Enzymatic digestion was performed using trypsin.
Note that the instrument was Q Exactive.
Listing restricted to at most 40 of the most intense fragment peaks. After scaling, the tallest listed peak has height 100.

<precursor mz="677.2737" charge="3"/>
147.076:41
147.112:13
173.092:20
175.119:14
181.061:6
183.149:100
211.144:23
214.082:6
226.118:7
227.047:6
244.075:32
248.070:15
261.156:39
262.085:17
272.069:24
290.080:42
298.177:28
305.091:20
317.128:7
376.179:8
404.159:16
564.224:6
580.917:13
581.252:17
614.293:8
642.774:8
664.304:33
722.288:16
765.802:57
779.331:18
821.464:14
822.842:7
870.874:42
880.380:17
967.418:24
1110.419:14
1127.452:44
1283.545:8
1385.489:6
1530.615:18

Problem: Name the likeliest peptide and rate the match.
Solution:
* EC[Carbamidomethyl]PISC[Carbamidomethyl]GVC[Carbamidomethyl]STDC[Carbamidomethyl]KDNK	0.99

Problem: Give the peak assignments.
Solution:
mz,ion
147.112,y1
183.149,int. PI-CO
211.144,int. PI
248.070,int. SC[Carbamidomethyl]
261.156,y2
262.085,a2
272.069,b2-H2O
290.080,b2
298.177,int. PIS
305.091,int. SC[Carbamidomethyl]G
317.128,int. C[Carbamidomethyl]GV
376.179,y3
404.159,int. DC[Carbamidomethyl]K
564.224,y9^2
580.917,y15^3
581.252,y15^3 iso1
614.293,int. PISC[Carbamidomethyl]GV
664.304,y5
722.288,y12^2
765.802,y13^2
779.331,y6
870.874,y15^2
880.380,y7
967.418,y8
1110.419,y9-NH3
1127.452,y9
1283.545,y11
1530.615,y13